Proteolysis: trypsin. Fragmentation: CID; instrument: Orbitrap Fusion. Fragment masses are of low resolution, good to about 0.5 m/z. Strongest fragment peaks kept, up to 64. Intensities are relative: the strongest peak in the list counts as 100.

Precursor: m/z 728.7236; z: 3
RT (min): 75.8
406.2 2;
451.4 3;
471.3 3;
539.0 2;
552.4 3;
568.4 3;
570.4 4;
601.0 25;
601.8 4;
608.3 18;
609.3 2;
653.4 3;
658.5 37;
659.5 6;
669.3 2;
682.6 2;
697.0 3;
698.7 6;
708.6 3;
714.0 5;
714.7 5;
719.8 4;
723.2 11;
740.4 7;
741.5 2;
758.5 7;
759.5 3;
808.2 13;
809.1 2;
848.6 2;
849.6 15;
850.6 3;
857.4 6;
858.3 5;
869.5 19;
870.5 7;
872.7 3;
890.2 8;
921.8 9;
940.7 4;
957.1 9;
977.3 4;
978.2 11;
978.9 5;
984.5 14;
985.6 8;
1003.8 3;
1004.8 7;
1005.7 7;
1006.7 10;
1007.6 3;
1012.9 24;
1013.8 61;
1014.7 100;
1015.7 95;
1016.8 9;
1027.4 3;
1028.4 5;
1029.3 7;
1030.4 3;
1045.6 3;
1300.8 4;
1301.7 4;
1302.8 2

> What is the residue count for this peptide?
14 residues in total.

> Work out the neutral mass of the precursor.
It is 2183.149 Da, since (m/z − 1.00728) × 3 gives that value.

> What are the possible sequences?
(+304.21)-TSC(+57.02)K(+304.21)DDEAVVQAPR, 0.99

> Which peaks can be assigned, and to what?
- 471.3: y4
- 570.4: y5
- 669.3: y6
- 740.4: y7
- 869.5: y8
- 984.5: y9
- 890.2: y13^2+
- 406.2: b1
- 653.4: b3
- 601.0: b5^2+
- 658.5: b6^2+
- 808.2: b9^2+
- 857.4: b10^2+
- 921.8: b11^2+
- 957.1: b12^2+
- 741.5: y7 iso1
- 870.5: y8 iso1
- 985.6: y9 iso1

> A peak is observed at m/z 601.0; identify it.
Assignment for m/z 601.0: b5^2+, i.e. the first 5 residues (TSCKD), charge 2+.